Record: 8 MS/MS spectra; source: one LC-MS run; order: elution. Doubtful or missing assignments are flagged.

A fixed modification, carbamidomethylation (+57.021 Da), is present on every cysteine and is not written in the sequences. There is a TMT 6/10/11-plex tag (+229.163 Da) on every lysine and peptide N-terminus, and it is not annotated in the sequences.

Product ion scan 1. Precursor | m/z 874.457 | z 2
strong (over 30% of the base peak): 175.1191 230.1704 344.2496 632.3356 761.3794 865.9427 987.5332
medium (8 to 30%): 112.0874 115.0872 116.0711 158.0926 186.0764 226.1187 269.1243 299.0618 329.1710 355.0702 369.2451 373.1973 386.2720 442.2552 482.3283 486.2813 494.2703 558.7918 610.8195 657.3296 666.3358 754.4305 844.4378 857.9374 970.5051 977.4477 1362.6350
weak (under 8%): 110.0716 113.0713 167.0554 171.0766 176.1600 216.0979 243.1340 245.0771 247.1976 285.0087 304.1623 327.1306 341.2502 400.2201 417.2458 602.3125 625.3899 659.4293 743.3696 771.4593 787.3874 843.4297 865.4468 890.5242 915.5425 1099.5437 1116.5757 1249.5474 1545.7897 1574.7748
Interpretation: RLE[Methyl]ETDESQLER (confidence 80%); or RLEE[Methyl]TDESQLER (confidence 10%)
The peaks do not settle the modification site.
Protein: Titin (Ttn, A2ASS6)
Species: Mus musculus
Peak identities, assuming the first: immonium R-17 112.0874; y1-17 158.0926; y1 175.1191; int(SQ) 216.0979; cleaved tag 230.1704; int(LE) 243.1340; int(DE) 245.0771; y2 304.1623; b1 386.2720; y3-17 400.2201; y3 417.2458; b2-17 482.3283; b6^2 494.2703; b7^2 558.7918; b8^2 602.3125; b3-17 625.3899; y5 632.3356; b9-18^2 657.3296; b9^2 666.3358; y6-18 743.3696; b4-17 754.4305; y6 761.3794; b4 771.4593; precursor-18^2 865.4468; precursor-17^2 865.9427; b6-17 970.5051; y8 977.4477; b6 987.5332; b7-17 1099.5437; b7 1116.5757; y10 1249.5474; y11 1362.6350

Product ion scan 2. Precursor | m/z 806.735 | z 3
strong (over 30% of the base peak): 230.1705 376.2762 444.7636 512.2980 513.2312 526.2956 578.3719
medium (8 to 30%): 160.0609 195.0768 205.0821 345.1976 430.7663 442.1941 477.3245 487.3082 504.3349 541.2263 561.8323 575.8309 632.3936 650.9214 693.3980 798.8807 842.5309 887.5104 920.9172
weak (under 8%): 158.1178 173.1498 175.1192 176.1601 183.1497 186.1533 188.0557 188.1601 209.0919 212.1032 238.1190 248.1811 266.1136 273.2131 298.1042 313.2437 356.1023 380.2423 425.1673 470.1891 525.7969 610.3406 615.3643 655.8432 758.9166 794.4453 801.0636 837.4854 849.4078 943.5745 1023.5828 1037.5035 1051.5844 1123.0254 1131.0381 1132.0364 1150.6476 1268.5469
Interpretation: DKGEYVCD[Dehydrated]CGTDTTK (confidence 85%)
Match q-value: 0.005
Protein: Titin (Ttn, A2ASS6)
Species: Mus musculus
Peak identities: cleaved tag 230.1705; b1 345.1976; y1 376.2762; b3^2 380.2423; b4^2 444.7636; y2 477.3245; b5^2 526.2956; b6^2 575.8309; y3 578.3719; b7^2 655.8432; y4 693.3980; y5 794.4453; precursor-17^3 801.0636; b12^2 920.9172; a5 1023.5828; y14^2 1037.5035; b5 1051.5844; b6 1150.6476; y9 1268.5469

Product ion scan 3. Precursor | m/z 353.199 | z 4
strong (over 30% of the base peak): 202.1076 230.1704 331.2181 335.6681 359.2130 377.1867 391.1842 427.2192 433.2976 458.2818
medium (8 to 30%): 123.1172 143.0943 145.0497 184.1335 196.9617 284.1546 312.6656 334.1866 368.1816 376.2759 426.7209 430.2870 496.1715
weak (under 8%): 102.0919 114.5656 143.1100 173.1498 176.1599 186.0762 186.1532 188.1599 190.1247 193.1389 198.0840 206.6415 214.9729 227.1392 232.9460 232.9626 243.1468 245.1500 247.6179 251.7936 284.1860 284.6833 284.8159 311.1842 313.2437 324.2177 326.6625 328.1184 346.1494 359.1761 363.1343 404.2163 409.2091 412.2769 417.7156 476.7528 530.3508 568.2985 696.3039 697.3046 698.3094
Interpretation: EVVGEVPGK with a calcium ion in place of two protons (+37.947 Da) (unlocalised) (confidence 90%)
Protein: Myomesin-1 (Myom1, Q62234)
Species: Mus musculus
Peak identities: cleaved tag 230.1704; a1 331.2181; b1 359.2130; y1 376.2759; y6^2 427.2192; a2 430.2870; y2 433.2976; b2 458.2818; y7^2 476.7528; y3 530.3508

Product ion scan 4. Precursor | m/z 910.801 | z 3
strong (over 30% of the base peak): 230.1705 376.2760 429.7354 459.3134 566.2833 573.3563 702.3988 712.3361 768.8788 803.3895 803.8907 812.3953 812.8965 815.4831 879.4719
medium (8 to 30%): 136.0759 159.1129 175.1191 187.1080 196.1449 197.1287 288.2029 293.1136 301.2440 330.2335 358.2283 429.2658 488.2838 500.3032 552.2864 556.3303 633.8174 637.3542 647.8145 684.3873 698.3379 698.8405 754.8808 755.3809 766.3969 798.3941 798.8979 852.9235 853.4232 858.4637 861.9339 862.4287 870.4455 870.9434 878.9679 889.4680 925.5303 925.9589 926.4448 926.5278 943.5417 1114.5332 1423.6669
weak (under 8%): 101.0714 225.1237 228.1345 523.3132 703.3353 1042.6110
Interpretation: QAARSDSGEYELSVQIENM[Oxidation]K isolated at M+1 (confidence 99%)
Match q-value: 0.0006
Protein: Myosin-binding protein C, fast-type (Mybpc2, Q5XKE0)
Species: Mus musculus
Peak identities: immonium Q 101.0714; immonium Y 136.0759; int(SV-28) 159.1129; int(SV) 187.1080; int(VQ) 228.1345; cleaved tag 230.1705; int(EY) 293.1136; a1 330.2335; b1 358.2283; y1 376.2760; b2 429.2658; b6^2 429.7354; y2-64 459.3134; b3 500.3032; y2 523.3132; b9^2 566.2833; y3-64 573.3563; y3 637.3542; b10^2 647.8145; y4-64 702.3988; b11-18^2 703.3353; b11^2 712.3361; y4 766.3969; b12^2 768.8788; b13-18^2 803.3895; b13-18^2+i 803.8907; b13^2 812.3953; b13^2+i 812.8965; y5-64 815.4831; b14-18^2 852.9235; b14-17^2 853.4232; b6 858.4637; b14^2 861.9339; b14^2+i 862.4287; b15^2 925.9589; y6-64 943.5417; y7-64 1042.6110; b9-17 1114.5332; b11 1423.6669

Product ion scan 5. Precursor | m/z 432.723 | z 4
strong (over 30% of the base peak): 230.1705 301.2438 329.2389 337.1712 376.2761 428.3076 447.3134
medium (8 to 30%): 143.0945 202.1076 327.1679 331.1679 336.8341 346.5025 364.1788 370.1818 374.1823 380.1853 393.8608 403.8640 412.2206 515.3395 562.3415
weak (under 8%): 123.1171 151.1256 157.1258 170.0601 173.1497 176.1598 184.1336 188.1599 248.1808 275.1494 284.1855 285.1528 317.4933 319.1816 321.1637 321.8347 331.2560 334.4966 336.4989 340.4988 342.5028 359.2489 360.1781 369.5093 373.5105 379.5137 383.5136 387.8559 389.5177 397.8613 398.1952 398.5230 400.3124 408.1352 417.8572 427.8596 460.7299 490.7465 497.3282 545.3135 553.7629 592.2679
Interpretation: VVSPWNSEDAK with a calcium ion in place of two protons (+37.947 Da) (unlocalised) (confidence 90%)
Protein: Pyruvate dehydrogenase E1 component subunit beta, mitochondrial (Pdhb, Q9D051)
Species: Mus musculus
Peak identities: cleaved tag 230.1705; a1 301.2438; b1 329.2389; y1-17 359.2489; y1 376.2761; a2 400.3124; b2 428.3076; y2 447.3134; b3-18 497.3282; b3 515.3395; y3-17 545.3135; y3 562.3415

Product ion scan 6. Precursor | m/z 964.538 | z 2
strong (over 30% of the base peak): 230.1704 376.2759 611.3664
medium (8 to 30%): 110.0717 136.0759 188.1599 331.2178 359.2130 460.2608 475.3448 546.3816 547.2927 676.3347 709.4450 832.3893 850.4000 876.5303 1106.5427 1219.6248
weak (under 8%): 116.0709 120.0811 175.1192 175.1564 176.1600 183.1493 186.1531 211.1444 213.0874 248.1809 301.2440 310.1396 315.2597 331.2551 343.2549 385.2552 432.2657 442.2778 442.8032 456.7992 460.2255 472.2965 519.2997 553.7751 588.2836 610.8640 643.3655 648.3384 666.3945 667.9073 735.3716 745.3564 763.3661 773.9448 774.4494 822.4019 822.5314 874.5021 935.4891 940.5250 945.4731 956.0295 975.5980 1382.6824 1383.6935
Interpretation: ETSESSLE[Methyl]LYAVK (confidence 90%)
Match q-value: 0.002
Protein: Titin (Ttn, A2ASS6)
Species: Mus musculus
Peak identities: immonium Y 136.0759; cleaved tag 230.1704; a1 331.2178; b1 359.2130; y1 376.2759; a2 432.2657; b2 460.2608; y2 475.3448; a3 519.2997; y3 546.3816; b3 547.2927; a4 648.3384; b4 676.3347; y4 709.4450; a5 735.3716; b5-18 745.3564; b5 763.3661; a6 822.4019; y5 822.5314; b6-18 832.3893; b6 850.4000; b7-18 945.4731; precursor-17^2 956.0295; b8 1106.5427; b9 1219.6248; b10 1382.6824; b10+i 1383.6935

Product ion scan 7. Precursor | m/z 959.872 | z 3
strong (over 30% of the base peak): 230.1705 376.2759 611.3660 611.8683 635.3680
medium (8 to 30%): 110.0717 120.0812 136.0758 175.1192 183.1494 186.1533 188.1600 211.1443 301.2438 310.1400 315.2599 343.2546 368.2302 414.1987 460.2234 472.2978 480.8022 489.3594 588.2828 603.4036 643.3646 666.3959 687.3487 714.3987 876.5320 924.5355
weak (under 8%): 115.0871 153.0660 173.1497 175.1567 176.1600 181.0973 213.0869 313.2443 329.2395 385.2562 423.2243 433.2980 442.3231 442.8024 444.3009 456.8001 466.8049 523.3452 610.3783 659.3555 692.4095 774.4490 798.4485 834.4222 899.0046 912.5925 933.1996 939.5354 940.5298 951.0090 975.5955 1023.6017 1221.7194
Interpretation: LEM[Oxidation]KPPDIPDSRVPIPTMPIR isolated at M+1 (confidence 25%); or LEMKPPDIP[Oxidation]DSRVPIPTMPIR isolated at M+1 (confidence 15%); or LEMKPP[Oxidation]DIPDSRVPIPTMPIR isolated at M+1 (confidence 10%); or LEMKP[Oxidation]PDIPDSRVPIPTMPIR isolated at M+1 (confidence 10%)
The peaks do not settle the modification site.
Peak identities, assuming the first: y1 175.1192; cleaved tag 230.1705; a1 315.2599; b1 343.2546; y3-17 368.2302; y3 385.2562; a2 444.3009; b2 472.2978; b7^2 643.3646; y6 714.3987; b4-64 912.5925; y8 924.5355; y9 1023.6017; b7-64 1221.7194

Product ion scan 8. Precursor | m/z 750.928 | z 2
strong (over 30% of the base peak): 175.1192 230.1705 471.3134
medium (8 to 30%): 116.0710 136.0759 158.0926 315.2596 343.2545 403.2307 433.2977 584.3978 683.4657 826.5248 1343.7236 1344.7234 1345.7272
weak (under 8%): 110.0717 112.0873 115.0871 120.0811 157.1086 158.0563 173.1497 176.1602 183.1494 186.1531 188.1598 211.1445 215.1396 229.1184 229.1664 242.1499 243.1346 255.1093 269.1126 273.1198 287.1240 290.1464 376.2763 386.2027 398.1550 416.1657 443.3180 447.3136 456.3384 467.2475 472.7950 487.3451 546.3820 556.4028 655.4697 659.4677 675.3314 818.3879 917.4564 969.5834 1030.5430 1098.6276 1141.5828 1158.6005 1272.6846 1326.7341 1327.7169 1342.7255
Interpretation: IQLVE[Methyl]E[Methyl]ELDR (confidence 85%)
Peak identities: immonium R-17 112.0873; y1-18 157.1086; y1-17 158.0926; y1 175.1192; int(VE[Methyl]-28) 215.1396; int(LD) 229.1184; cleaved tag 230.1705; int(QL) 242.1499; int(VE[Methyl]) 243.1346; int(E[Methyl]E[Methyl]-18) 269.1126; y2-17 273.1198; int(E[Methyl]E[Methyl]) 287.1240; y2 290.1464; a1 315.2596; b1 343.2545; y3-17 386.2027; int(E[Methyl]E[Methyl]E-18) 398.1550; y3 403.2307; int(E[Methyl]E[Methyl]E) 416.1657; a2 443.3180; b2 471.3134; a3 556.4028; b3 584.3978; a4 655.4697; y5 675.3314; b4 683.4657; y6 818.3879; b5 826.5248; y7 917.4564; b6 969.5834; y8 1030.5430; b7 1098.6276; y9-17 1141.5828; y9 1158.6005; b9 1326.7341

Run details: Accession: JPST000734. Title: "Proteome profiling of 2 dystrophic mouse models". Sample organism: Mus musculus. The sample: strain: C57BL/6 background; material: tibialis anterior muscle; health: mixed: healthy and Duchenne muscular dystrophy models; time: 80 weeks of age; multiplexed genotypes: wild type, mdx, mdx52 (3 mice each); fraction: IEF fraction 46. The proteins had been digested by trypsin. Recorded with HCD fragmentation (instrument: Q Exactive).